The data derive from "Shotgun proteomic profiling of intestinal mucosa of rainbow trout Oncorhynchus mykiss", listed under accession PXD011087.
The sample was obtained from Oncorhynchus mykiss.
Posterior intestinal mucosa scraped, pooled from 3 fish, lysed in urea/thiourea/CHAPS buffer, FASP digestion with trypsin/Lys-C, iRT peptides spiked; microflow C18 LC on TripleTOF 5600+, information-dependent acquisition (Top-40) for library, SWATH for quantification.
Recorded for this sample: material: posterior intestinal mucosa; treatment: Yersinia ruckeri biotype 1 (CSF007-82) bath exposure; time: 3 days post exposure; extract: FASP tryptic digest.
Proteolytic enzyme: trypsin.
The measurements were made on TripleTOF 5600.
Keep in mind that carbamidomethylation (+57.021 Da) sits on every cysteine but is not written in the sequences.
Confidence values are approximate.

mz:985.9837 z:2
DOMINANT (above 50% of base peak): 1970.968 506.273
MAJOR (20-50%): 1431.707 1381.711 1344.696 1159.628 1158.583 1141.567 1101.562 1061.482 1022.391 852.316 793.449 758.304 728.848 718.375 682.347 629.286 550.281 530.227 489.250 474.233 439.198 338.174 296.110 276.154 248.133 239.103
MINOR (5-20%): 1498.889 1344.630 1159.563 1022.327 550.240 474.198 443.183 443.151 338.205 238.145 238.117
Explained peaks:
489.250 → y4-NH3
506.273 → y4
1101.562 → y10
1141.567 → y11-NH3
1158.583 → y11
1344.696 → y12
1431.707 → y13
1970.968 → precursor
ID: HTVMASWGGVNIPDSPFR - 90%
PTMs: none
Calculated monoisotopic mass: 1969.9469 Da
Error: +3.0 ppm
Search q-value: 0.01
Source protein: Filamin A (flna, A0A8C7P4Z3)
Residues: 764-781
Order not fixed by the main ion series: H1-A5, G9-D14, S15-R18